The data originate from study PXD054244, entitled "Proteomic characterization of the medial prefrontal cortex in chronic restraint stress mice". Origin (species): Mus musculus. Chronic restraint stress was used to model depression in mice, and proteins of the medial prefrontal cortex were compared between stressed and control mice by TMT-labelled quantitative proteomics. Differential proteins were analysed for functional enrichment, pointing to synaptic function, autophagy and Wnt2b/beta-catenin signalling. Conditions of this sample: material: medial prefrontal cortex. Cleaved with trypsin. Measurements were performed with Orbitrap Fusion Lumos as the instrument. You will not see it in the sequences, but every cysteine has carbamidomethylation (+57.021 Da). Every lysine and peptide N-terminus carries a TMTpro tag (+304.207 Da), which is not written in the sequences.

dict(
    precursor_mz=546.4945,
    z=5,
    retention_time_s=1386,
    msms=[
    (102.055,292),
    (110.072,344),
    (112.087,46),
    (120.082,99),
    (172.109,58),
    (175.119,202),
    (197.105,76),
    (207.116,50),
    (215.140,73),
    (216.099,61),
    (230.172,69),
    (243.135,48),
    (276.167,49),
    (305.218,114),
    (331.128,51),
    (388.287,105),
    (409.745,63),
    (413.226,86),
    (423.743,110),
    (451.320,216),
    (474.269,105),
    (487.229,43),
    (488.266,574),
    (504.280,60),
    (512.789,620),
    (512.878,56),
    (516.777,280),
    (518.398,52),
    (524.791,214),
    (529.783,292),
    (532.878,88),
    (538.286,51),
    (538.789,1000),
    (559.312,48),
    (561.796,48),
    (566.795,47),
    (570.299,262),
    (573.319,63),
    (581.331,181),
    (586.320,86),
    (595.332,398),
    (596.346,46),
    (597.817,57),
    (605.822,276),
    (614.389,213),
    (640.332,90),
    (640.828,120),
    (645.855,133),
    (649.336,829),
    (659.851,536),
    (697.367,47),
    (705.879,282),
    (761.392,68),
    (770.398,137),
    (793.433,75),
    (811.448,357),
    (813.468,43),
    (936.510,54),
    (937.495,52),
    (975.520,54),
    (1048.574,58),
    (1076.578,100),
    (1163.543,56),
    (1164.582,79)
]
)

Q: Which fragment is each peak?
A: 102.055 (Imm-E), 110.072 (Imm-H), 112.087 (Imm-R-NH3), 175.119 (y1), 207.116 (y3^2+), 215.140 (internal-TL), 243.135 (internal-LE), 276.167 (y2), 305.218 (tag ion), 331.128 (internal-SADG), 413.226 (y3), 423.743 (b5^2+), 488.266 (b6^2+), 504.280 (y9-NH3^2+), 512.789 (y9^2+), 529.783 (b7-H2O^2+), 538.789 (b7^2+), 570.299 (y10^2+), 586.320 (b8-H2O^2+), 595.332 (b8^2+), 605.822 (y11^2+), 640.332 (y12-H2O^2+), 640.828 (y12-NH3^2+), 649.336 (y12^2+), 659.851 (b9^2+), 697.367 (y6-NH3), 705.879 (y13^2+), 761.392 (y14-H2O^2+), 770.398 (y14^2+), 793.433 (y7-H2O), 811.448 (y7), 975.520 (b6), 1048.574 (a7), 1076.578 (b7)

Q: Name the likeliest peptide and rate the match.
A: RQEGAETLELSADGRPVTTHTR, probability 99%